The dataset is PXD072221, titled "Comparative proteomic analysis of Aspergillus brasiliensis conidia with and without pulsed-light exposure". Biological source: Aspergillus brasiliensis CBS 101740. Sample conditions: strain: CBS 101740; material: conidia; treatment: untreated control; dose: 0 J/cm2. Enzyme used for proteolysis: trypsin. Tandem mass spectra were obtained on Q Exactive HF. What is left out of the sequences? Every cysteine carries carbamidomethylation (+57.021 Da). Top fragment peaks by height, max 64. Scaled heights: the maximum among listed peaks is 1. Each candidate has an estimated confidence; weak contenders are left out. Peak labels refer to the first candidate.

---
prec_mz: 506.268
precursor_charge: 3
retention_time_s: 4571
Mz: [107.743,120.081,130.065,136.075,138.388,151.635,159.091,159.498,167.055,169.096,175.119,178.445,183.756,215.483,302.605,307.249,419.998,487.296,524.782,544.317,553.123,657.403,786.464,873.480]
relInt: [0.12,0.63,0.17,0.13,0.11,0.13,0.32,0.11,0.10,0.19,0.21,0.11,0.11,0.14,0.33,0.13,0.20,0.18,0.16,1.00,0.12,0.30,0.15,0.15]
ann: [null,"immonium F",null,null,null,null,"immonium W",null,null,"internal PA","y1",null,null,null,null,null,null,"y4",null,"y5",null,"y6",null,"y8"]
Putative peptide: AAFPAWSELGALQR
Confidence: 90%
PTMs: none | Elemental formula: C70H105N19O19 | Calculated monoisotopic mass: 1515.7834 Da | Explained intensity: 56% | Species: Aspergillus brasiliensis | Measured neutral mass: 1515.782 Da | Order not shown by the fragments: A1-W6, S7-E8, A11-Q13